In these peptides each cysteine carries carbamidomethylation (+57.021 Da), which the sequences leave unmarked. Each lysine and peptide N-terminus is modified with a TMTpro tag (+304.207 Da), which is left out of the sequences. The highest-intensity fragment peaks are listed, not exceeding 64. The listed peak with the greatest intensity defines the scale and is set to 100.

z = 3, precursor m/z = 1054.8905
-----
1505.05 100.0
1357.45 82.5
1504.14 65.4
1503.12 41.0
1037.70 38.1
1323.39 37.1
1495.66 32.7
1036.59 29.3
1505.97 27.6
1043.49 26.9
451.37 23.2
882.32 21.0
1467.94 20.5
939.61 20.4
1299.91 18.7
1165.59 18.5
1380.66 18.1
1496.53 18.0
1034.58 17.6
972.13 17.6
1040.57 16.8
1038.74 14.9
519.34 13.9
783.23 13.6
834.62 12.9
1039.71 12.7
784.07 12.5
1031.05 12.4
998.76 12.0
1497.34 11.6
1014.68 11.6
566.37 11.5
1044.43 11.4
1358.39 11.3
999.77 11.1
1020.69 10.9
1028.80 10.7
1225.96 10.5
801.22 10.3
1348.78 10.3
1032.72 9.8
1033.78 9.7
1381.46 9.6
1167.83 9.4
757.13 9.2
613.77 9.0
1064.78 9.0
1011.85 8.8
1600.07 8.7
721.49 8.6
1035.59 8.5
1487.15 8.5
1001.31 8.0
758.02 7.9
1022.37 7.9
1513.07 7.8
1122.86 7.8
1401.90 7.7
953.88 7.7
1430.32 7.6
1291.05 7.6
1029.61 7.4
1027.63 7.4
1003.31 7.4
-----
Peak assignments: y1 (451.37), y2 (566.37), y3 (998.76), y5 (1225.96), y8 (1513.07), y8(2+) (757.13), y9 (1600.07), y12(2+) (1020.69), y15(2+) (1165.59), y19(2+) (1380.66), b2 (519.34), b4 (721.49), b5 (834.62), b7 (1036.59), y10(2+) or y18(3+) (882.32)
Possible peptides:
#1 VDTTLSDSYNYSGTENLKDK | confident, 99%
Chemical formula: C119[13C]21H223N27[15N]6O48
Error: -1.7 ppm
Share of listed intensity explained: 19%
Protein: Zinc finger FYVE domain-containing protein 16 (ZFYVE16, Q7Z3T8)
Taxon: Homo sapiens
Neutral mass: 3161.650 Da

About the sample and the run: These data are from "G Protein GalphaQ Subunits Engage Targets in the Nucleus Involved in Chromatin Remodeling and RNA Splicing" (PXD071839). Species sampled: Homo sapiens. Biotin labeling (500 µM, 1 h), streptavidin pulldown, on-bead trypsin digestion, TMT10plex labeling, high-pH reversed-phase fractionation into 8 fractions; nano-LC C18 on Orbitrap Fusion with multinotch SPS-MS3; Proteome Discoverer 2.4. Recorded for this sample: strain: HEK293A; material: cells; extract: streptavidin pulldown of biotinylated proteins; multiplexed conditions: Galphaq(Q209L)-TurboID, Galphaq(wild type)-TurboID, TurboID-CaaX control. The proteins underwent trypsin digestion. These are CID spectra acquired on Orbitrap Fusion. MS2 resolution: low (0.5 m/z tolerance).